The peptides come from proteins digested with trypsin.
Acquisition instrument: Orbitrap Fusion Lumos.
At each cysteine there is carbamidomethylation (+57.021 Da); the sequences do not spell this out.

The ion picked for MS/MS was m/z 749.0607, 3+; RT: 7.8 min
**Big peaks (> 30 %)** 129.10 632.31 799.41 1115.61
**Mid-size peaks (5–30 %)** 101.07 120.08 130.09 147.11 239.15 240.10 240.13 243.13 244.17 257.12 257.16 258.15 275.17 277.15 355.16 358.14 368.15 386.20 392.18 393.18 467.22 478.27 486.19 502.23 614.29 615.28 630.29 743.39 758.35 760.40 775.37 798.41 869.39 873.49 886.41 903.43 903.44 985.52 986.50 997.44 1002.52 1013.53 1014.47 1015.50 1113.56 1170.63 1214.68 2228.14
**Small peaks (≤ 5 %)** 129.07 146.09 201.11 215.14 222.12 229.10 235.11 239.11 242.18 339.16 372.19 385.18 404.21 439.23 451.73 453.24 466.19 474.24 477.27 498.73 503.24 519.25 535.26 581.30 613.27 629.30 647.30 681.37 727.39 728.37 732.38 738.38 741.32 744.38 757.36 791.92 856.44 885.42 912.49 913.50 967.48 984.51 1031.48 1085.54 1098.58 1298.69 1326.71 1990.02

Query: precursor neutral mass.
2244.160 Da, which is the difference m/z − 1.00728 multiplied by 3.

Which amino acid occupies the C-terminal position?
Lysine (K).

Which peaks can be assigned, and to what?
101.07,a1
120.08,b2-H2O++
129.10,y1-H2O
130.09,y1-NH3
147.11,y1
201.11,internal PM-CO
215.14,internal LE-CO
229.10,internal PM
239.15,b2-H2O
240.13,b2-NH3
242.18,internal LK
243.13,internal LE
257.12,internal QQ
257.16,b2
258.15,y2-NH3
275.17,y2
355.16,b3-NH3
358.14,internal PME
372.19,b3
385.18,internal QQQ
386.20,y3-H2O
404.21,y3
502.23,b4-NH3
519.25,b4
535.26,y4
614.29,y5-H2O
615.28,y5-NH3
629.30,b5-H2O
630.29,b5-NH3
632.31,y5
647.30,b5
727.39,y12-NH3++
743.39,b12++
757.36,b6-H2O
758.35,b6-NH3
760.40,y6
775.37,b6
873.49,y7
885.42,b7-H2O
886.41,b7-NH3
903.43,b7
984.51,y8-H2O
986.50,y16-NH3++
1002.52,y8
1014.47,b8-NH3
1031.48,b8
1098.58,y9-NH3
1115.61,y9
1214.68,y10

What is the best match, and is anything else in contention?
QKDFQQQQVLELKPMEQK (near certain)

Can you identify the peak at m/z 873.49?
The ion y7 gives the peak at m/z 873.49; it corresponds to the last 7 residues (LKPMEQK), charge 1+.

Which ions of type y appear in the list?
y1, y2, y3, y4, y5, y6, y7, y8, y9 and y10.